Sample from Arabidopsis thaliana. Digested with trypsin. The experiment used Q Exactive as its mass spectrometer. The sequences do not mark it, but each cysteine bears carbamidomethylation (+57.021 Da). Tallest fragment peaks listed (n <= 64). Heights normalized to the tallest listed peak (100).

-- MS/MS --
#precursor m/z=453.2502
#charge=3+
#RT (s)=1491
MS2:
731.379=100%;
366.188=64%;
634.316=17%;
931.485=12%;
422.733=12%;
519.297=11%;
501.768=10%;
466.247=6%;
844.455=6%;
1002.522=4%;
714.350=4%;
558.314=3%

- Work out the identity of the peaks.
  y4 at 519.297 | y5 at 634.316 | y6 at 731.379 | y6²⁺ at 366.188 | y7 at 844.455 | y7²⁺ at 422.733 | y8 at 931.485 | y8²⁺ at 466.247 | y9 at 1002.522 | y9²⁺ at 501.768 | y10²⁺ at 558.314 | y6-NH3 at 714.350

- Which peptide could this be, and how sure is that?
    ELLASLPDESKR: secure, 99%

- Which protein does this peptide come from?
  26S proteasome non-ATPase regulatory subunit 4 homolog (RPN10, P55034), residues 359 to 370 (other genes whose proteins hold it: 2).

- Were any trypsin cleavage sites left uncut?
  Missed cleavage count: 1; located after K11.

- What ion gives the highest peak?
  That peak, m/z 731.379, is y6: the last 6 residues (PDESKR), charge 1+.